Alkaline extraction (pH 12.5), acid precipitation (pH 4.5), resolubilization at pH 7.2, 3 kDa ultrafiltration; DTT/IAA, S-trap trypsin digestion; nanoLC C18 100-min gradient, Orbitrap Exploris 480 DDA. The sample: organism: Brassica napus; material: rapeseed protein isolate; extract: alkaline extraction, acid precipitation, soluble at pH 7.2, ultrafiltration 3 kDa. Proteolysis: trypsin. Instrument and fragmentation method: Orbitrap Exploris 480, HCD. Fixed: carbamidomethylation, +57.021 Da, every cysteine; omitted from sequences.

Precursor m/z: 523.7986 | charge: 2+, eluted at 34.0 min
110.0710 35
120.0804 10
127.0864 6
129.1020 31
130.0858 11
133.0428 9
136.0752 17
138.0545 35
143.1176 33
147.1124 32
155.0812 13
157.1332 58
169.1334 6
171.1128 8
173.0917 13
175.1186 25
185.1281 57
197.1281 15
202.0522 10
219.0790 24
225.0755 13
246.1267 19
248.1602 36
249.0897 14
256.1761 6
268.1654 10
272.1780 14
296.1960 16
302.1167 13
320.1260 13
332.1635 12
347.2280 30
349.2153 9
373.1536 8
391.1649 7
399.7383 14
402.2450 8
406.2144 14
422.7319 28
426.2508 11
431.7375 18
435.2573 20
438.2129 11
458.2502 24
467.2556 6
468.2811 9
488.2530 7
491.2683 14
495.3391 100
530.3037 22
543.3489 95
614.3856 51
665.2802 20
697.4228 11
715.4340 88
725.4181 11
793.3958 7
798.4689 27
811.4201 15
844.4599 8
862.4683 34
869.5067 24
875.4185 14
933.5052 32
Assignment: IAM(ox)TAPVVTK - confident, 99%
Modified residues: oxidation on M3; Calculated monoisotopic mass: 1045.5842 Da; Precursor mass error: -1.5 ppm; Matched intensity: 65%; Backbone bonds with an ion: 8 of 9; Residues whose order the peaks leave open: P6-V7
Peaks accounted for: 543.3489 y5 | 715.4340 y7 | 157.1332 a2 | 185.1281 b2 | 614.3856 y6 | 248.1602 y2 | 862.4683 y8 | 933.5052 y9 | 147.1124 y1 | 129.1020 y1-H2O | 347.2280 y3 | 422.7319 y8-H2O++ | 798.4689 y8-CH4SO | 219.0790 internal AM(ox) | 458.2502 y9-H2O++ | 869.5067 y9-CH4SO | 435.2573 y9-CH4SO++ | 431.7375 y8++ | 296.1960 internal PVV | 197.1281 internal PV | 399.7383 y8-CH4SO++ | 249.0897 internal M(ox)T | 272.1780 y5++ | 173.0917 internal TA | 320.1260 internal AM(ox)T | 155.0812 internal TA-H2O | 302.1167 internal AM(ox)T-H2O | 332.1635 b3 | 697.4228 y7-H2O | 130.0858 y1-NH3 | 268.1654 b3-CH4SO | 349.2153 y7-H2O++ | 844.4599 y8-H2O | 391.1649 internal AM(ox)TA | 169.1334 internal PV-CO | 467.2556 y9++